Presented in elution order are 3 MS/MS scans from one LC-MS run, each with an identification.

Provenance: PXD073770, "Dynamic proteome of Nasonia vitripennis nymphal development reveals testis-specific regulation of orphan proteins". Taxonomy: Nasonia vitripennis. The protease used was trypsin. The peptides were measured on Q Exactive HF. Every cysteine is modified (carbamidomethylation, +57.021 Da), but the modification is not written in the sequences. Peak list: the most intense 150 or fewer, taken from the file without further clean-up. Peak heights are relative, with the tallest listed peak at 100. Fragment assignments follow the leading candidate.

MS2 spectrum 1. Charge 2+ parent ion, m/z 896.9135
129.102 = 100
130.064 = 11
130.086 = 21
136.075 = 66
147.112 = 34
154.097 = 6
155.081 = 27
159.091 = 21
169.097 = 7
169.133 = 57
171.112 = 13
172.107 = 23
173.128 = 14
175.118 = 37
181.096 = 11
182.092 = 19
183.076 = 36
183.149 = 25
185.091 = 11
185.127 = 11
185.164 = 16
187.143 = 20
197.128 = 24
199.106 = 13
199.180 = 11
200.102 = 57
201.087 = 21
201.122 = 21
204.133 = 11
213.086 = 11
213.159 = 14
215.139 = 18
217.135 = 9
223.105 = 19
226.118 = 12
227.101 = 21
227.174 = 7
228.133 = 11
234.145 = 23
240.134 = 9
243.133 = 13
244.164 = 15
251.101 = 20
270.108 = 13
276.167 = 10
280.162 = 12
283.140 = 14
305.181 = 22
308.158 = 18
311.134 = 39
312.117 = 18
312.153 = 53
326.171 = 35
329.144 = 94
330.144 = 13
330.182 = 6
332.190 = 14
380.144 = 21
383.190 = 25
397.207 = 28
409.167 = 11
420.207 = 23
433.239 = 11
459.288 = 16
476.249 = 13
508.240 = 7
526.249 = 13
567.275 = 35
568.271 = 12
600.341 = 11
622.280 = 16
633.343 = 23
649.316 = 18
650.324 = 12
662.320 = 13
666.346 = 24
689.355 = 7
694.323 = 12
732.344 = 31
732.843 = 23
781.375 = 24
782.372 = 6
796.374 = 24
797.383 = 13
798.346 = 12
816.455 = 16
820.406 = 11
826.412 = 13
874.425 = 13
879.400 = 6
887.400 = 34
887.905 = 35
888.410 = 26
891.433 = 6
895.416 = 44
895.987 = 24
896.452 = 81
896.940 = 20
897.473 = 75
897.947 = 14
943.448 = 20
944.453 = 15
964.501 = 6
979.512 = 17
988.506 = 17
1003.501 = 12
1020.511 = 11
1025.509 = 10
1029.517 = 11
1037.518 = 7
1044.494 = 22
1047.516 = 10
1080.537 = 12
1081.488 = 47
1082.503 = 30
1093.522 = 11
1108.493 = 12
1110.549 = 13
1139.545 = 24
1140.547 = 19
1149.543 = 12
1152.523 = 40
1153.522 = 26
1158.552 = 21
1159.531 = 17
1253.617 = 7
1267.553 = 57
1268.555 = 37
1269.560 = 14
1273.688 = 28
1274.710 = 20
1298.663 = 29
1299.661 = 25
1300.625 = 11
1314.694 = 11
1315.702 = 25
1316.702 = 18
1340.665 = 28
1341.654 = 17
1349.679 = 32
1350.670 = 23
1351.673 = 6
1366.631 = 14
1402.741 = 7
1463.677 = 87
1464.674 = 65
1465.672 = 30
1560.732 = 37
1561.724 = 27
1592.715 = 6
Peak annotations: y1 +K at 147.11; y2 +S at 234.15; y3 +A at 305.18; y4 +D at 420.21; y5 +F at 567.28; y6 +V at 666.35; y7 +D at 781.38; y9 +WN at 1081.49; y10 +A at 1152.52; y11 +D at 1267.55; y12 +V at 1366.63; y13 +P at 1463.68; y13++ at 732.34; y14 +E at 1592.72; b2 +QA at 200.10; b3 +E at 329.14; y1-H2O at 129.10; y1-NH3 at 130.09; y6-NH3 at 649.32; b2-H2O at 182.09; b2-NH3 at 183.08; b3-H2O at 311.13; b3-NH3 at 312.12; b4-NH3 at 409.17; b5-NH3 at 508.24; b6-H2O at 622.28; b8-H2O at 879.40; a2 at 172.11; prec-H2O++ at 887.40; EPV-H2O internal at 308.16; PVD internal at 312.15; EPV internal at 326.17; PVDA internal at 383.19; AEPV internal at 397.21; immonium W at 159.09; b3 M+1 at 330.14; y6-NH3 M+1 at 650.32; y13++ M+1 at 732.84; y7 M+1 at 782.37; prec-H2O++ M+1 at 887.91; prec-H2O++ M+2 at 888.41; y10 M+1 at 1153.52; y11 M+1 at 1268.56; y11 M+2 at 1269.56; y13 M+1 at 1464.67; y13 M+2 at 1465.67
Peptide call: QAEPVDAWNDVFDASK via the M+1 peak 99%
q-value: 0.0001

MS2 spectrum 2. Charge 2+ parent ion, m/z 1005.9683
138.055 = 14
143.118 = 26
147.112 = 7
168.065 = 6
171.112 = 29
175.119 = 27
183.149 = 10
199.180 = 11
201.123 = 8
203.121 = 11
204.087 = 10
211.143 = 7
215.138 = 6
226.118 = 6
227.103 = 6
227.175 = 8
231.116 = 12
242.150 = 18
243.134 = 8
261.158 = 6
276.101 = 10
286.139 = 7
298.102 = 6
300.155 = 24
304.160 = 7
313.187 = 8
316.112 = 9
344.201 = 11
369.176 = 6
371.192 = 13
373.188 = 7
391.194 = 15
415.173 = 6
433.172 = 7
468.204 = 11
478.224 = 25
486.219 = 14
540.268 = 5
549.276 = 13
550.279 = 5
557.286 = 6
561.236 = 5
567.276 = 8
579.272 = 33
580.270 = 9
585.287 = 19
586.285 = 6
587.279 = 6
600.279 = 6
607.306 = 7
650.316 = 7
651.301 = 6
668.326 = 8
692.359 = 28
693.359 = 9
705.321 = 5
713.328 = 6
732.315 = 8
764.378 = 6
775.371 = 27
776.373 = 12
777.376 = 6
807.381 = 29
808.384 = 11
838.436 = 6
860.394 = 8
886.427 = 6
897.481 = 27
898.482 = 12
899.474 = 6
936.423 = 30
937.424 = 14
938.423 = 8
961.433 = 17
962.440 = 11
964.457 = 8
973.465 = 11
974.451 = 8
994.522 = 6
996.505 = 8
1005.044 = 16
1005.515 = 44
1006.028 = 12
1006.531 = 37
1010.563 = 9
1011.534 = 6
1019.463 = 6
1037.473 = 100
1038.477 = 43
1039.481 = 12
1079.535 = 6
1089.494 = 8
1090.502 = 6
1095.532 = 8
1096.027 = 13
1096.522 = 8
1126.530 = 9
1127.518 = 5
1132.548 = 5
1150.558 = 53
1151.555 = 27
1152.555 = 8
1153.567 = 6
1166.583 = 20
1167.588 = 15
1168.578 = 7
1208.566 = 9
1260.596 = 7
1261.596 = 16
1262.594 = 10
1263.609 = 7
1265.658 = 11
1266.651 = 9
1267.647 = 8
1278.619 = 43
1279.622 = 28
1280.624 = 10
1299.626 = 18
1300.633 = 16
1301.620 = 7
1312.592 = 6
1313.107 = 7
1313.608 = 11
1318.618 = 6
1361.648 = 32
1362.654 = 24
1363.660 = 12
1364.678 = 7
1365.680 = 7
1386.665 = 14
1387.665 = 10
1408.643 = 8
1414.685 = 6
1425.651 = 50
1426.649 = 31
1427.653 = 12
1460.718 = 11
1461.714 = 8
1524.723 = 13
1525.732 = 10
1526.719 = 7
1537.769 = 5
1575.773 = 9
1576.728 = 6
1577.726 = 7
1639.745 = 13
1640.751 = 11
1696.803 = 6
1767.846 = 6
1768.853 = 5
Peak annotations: y1 +R at 175.12; y2 +E at 304.16; y3 +S at 391.19; y4 +S at 478.22; y5 +T at 579.27; y6 +L at 692.36; y7 +D at 807.38; y8 +E at 936.42; y9 +T at 1037.47; y10 +L at 1150.56; y11 +Q at 1278.62; y12 +M(+15.99) at 1425.65; y12++ at 713.33; y13 +V at 1524.72; y14 +D at 1639.75; b2 +GL at 171.11; b3 +E at 300.16; b4 +A at 371.19; b5 +D at 486.22; b6 +V at 585.29; b7 +M(+15.99) at 732.32; b9 +QL at 973.47; y9-H2O at 1019.46; y10-H2O at 1132.55; y11-H2O at 1260.60; y11-NH3 at 1261.60; y12-CH4SO at 1361.65; y13-CH4SO at 1460.72; b5-H2O at 468.20; b6-H2O at 567.28; b7-CH4SO at 668.33; a2 at 143.12; LT internal at 215.14; QL internal at 242.15; LE internal at 243.13; M(+15.99)Q internal at 276.10; ADV internal at 286.14; EAD-H2O internal at 298.10; EAD internal at 316.11; ADVM(+15.99) internal at 433.17; y5 M+1 at 580.27; y6 M+1 at 693.36; y7 M+1 at 808.38; y8 M+1 at 937.42; y8 M+2 at 938.42; y9 M+1 at 1038.48; y9 M+2 at 1039.48; y10 M+1 at 1151.56; y10 M+2 at 1152.56; y10 M+3 at 1153.57; y11-NH3 M+1 at 1262.59; y11 M+1 at 1279.62; y11 M+2 at 1280.62; y12-CH4SO M+1 at 1362.65; y12-CH4SO M+2 at 1363.66; y12 M+1 at 1426.65; y12 M+2 at 1427.65; y13-CH4SO M+1 at 1461.71; y13 M+1 at 1525.73; y14 M+1 at 1640.75
Peptide call: GLEADVM(+15.99)QLTEDLTSSER via the M+1 peak 99%
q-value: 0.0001

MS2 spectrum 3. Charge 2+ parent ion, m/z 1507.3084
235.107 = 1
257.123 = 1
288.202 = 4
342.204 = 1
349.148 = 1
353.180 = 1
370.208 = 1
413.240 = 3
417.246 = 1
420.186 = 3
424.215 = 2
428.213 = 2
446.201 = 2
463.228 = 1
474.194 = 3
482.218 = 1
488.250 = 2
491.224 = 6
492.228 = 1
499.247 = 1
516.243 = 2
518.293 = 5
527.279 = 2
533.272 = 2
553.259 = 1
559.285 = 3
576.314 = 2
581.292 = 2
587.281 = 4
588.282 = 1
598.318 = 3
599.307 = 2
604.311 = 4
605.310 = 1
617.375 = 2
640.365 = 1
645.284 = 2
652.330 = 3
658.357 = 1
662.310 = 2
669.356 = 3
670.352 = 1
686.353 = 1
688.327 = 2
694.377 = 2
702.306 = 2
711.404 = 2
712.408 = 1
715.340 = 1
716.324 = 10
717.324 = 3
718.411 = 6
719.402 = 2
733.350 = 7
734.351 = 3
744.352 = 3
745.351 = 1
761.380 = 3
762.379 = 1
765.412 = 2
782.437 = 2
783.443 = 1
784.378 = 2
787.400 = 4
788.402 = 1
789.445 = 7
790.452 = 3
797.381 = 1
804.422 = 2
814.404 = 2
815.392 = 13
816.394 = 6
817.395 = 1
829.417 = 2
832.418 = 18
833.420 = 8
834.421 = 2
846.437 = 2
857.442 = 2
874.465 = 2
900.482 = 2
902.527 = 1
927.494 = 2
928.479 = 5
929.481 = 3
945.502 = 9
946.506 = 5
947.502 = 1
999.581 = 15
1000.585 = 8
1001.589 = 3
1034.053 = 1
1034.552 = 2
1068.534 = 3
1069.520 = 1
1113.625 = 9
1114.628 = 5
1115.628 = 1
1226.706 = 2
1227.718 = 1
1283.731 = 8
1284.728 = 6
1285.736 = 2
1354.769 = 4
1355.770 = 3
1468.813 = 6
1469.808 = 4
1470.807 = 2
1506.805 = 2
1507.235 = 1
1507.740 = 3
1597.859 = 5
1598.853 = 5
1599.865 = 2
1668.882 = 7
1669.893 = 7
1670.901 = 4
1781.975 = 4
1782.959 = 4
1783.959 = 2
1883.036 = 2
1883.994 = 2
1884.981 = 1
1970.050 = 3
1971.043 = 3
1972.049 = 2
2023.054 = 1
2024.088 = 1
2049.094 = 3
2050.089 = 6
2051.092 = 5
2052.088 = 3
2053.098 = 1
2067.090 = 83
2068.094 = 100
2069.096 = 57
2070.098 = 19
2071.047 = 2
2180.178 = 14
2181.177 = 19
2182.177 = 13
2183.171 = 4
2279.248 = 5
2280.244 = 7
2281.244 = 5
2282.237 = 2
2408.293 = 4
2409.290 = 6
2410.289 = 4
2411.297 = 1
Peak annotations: y2 +LR at 288.20; y3 +E at 417.25; y4 +T at 518.29; y6 +TV at 718.41; y7 +A at 789.45; y8 +I at 902.53; y9 +P at 999.58; y10 +N at 1113.63; y11 +L at 1226.71; y12 +G at 1283.73; y13 +A at 1354.77; y14 +N at 1468.81; y15 +E at 1597.86; y16 +A at 1668.88; y17 +L at 1781.98; y18 +T at 1883.04; y19 +S at 1970.05; y20 +P at 2067.09; y20++ at 1034.05; y21 +I at 2180.18; y22 +V at 2279.25; y23 +E at 2408.29; b2 +AY at 235.11; b4 +AN at 420.19; b5 +A at 491.22; b6 +L at 604.31; b7 +E at 733.35; b8 +V at 832.42; b9 +I at 945.50; y20-H2O at 2049.09; y20-NH3 at 2050.09; b5-NH3 at 474.19; b6-NH3 at 587.28; b7-H2O at 715.34; b7-NH3 at 716.32; b8-H2O at 814.40; b8-NH3 at 815.39; b9-H2O at 927.49; b9-NH3 at 928.48; a5 at 463.23; a6 at 576.31; a8 at 804.42; ANA internal at 257.12; LEV internal at 342.20; YAN internal at 349.15; ANAL internal at 370.21; ALEV internal at 413.24; NALE internal at 428.21; b5 M+1 at 492.23; b6-NH3 M+1 at 588.28; b6 M+1 at 605.31; b7-NH3 M+1 at 717.32; b7 M+1 at 734.35; y7 M+1 at 790.45; b8-NH3 M+1 at 816.39; b8-NH3 M+2 at 817.40; b8 M+1 at 833.42; b8 M+2 at 834.42; b9-NH3 M+1 at 929.48; b9 M+1 at 946.51; b9 M+2 at 947.50; y9 M+1 at 1000.59; y9 M+2 at 1001.59; y20++ M+1 at 1034.55; y10 M+1 at 1114.63; y10 M+2 at 1115.63; y11 M+1 at 1227.72; y12 M+1 at 1284.73; y12 M+2 at 1285.74; y13 M+1 at 1355.77; y14 M+1 at 1469.81; y14 M+2 at 1470.81; y15 M+1 at 1598.85; y15 M+2 at 1599.87; y16 M+1 at 1669.89; y16 M+2 at 1670.90; y19 M+1 at 1971.04; y19 M+2 at 1972.05; y20-NH3 M+1 at 2051.09; y20-NH3 M+2 at 2052.09; y20-NH3 M+3 at 2053.10; y20 M+1 at 2068.09; y20 M+2 at 2069.10; y20 M+3 at 2070.10; y21 M+1 at 2181.18; y21 M+2 at 2182.18; y21 M+3 at 2183.17; y22 M+1 at 2280.24; y22 M+2 at 2281.24; y22 M+3 at 2282.24; y23 M+1 at 2409.29; y23 M+2 at 2410.29; y23 M+3 at 2411.30
Peptide call: AYANALEVIPSTLAENAGLNPIATVTELR via the M+2 peak 99%
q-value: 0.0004